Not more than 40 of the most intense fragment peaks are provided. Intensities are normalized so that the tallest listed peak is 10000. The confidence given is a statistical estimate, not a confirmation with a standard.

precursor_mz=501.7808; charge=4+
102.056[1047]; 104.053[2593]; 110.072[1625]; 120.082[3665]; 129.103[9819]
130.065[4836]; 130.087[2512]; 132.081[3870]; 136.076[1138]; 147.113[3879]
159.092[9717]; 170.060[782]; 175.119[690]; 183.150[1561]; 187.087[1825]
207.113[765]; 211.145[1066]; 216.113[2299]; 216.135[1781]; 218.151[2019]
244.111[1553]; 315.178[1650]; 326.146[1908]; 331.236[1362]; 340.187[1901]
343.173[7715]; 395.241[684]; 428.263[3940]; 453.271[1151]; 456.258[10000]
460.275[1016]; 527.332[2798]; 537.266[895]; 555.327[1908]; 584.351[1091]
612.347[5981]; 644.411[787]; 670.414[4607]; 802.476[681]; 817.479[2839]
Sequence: RGELVGWSSSKFPIELAK
Confidence: 0.99
Other possibilities: none close
Monoisotopic mass: 2003.0840 Da; Share of listed intensity explained: 81%; Bond coverage: 10 of 17; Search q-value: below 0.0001; Residues whose order the peaks leave open: R1-E3, W7-K11, P13-I14
Ions assigned:
y1	147.113
y2	218.151
y3	331.236
y4	460.275
y6	670.414
y7	817.479
b3	343.173
b4	456.258
b5	555.327
b6	612.347
y1-H2O	129.103
y1-NH3	130.087
b3-NH3	326.146
a3	315.178
a4	428.263
a5	527.332
a6	584.351
internal PI-CO	183.150
internal PI	211.145
internal GW-CO	216.113
internal SK	216.135
internal GW	244.111
internal PIE	340.187
internal PIEL	453.271
E immonium	102.056
F immonium	120.082
W immonium	159.092

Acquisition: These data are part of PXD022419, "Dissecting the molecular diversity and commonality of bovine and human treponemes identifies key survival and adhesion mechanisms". Sample conditions: material: cell pellet. The proteins underwent trypsin digestion. Data were collected on Q Exactive.